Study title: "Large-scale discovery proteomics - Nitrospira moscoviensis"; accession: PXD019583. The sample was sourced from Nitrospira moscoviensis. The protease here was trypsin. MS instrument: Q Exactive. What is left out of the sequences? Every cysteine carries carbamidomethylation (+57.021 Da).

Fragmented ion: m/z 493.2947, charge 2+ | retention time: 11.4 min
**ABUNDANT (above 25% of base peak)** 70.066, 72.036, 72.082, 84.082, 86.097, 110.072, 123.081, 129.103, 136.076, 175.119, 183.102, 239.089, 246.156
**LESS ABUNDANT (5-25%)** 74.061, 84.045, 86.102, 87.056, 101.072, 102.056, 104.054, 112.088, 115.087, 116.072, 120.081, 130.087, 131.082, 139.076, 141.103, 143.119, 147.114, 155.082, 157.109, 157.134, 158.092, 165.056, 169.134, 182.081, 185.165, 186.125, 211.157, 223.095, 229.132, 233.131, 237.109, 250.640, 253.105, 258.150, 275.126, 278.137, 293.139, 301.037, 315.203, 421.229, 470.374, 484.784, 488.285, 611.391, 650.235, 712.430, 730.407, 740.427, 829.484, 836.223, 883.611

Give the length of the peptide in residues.
It has 8 residues.

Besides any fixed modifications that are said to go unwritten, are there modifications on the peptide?
No, none.

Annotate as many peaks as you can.
175.12 (y1+) | 246.16 (y2+) | 488.29 (y4+) | 730.41 (y6+) | 829.48 (y7+) | 611.39 (b5+) | 740.43 (b6+) | 157.11 (y1-H2O+) | 158.09 (y1-NH3+) | 229.13 (y2-NH3+) | 484.78 (p-NH3++) | 72.08 (V immonium) | 84.05 (E-H2O immonium) | 86.10 (L/I immonium) | 102.06 (E immonium) | 112.09 (R-NH3 immonium)

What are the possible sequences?
RVLEIEAR (99%)

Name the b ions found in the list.
b5 and b6.

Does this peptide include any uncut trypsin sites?
1 altogether: after R1.